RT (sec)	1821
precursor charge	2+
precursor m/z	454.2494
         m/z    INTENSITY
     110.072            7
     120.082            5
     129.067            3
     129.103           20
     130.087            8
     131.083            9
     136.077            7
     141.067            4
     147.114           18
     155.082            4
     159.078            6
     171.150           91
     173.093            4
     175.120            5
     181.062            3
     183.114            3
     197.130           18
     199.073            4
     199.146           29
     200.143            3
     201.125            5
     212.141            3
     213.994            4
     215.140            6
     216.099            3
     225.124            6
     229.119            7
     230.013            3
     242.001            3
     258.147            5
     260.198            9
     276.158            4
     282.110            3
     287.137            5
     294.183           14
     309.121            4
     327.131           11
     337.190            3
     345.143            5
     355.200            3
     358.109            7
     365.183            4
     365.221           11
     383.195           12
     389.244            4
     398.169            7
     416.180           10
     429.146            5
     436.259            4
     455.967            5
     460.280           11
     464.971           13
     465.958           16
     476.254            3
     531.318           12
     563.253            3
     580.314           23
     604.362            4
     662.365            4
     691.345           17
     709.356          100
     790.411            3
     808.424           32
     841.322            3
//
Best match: VVESQAFK
Confidence: confident, 99%
Mods: none
Explained intensity: 63%
Bonds covered: 6 of 7
Protein match: IQ domain-containing protein N (IQCN, Q9H0B3)
Protein positions: 85-92
Stretches of unproven order: S4-Q5
Peak labels: y6 at 709.356, a2 at 171.150, y7 at 808.424, b2 at 199.146, y5 at 580.314, y1-H2O at 129.103, y1 at 147.114, y6-H2O at 691.345, y2 at 294.183, y3 at 365.221, int. ESQ-H2O at 327.131, int. ESQA at 416.180, y1-NH3 at 130.087, int. VE at 229.119, Imm-F at 120.082, int. VE-CO at 201.125, int. SQA at 287.137, int. ESQ at 345.143, int. SQ at 216.099, y4-NH3 at 476.254, y7-H2O at 790.411

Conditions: The biological material was derived from Homo sapiens. MS2 fragmentation method: HCD.